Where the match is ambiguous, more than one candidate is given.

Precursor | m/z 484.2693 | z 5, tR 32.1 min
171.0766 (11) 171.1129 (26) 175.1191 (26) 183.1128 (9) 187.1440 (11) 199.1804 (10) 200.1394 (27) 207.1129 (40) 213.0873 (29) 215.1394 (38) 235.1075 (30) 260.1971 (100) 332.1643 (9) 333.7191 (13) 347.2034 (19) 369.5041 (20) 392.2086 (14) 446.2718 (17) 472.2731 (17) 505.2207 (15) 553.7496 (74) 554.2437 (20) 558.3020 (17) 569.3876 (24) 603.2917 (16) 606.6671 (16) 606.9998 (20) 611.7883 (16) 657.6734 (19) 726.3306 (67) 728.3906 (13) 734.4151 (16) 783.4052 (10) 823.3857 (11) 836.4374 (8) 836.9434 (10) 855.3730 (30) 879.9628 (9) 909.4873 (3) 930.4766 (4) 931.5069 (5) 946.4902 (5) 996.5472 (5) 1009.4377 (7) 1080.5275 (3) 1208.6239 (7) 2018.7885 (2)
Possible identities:
  AVQSTINHVKEERPEKVPDLK, 90%
Modified residues: none
Theoretical neutral mass: 2416.3074 Da
Precursor error: +1.1 ppm
Share of listed intensity explained: 22%
Bond coverage: 5 of 20
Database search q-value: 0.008
Observed mass: 2416.310 Da
Residues the ladder does not order: A1-V2, Q3-I6, N7-V9, K10-V17, P18-D19, L20-K21
Peak annotations:
260.20  y2
472.27  y4
734.42  y12²⁺
909.49  y15²⁺
606.67  y15³⁺
171.11  b2
607.00  y15³⁺ 13C

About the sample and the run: The sample under study is from Mus musculus. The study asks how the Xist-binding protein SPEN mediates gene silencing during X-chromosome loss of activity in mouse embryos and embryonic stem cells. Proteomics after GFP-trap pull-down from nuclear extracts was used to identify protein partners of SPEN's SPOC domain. Protease used: trypsin. The peptide ions were fragmented by HCD; the mass spectrometer was Q Exactive HF-X.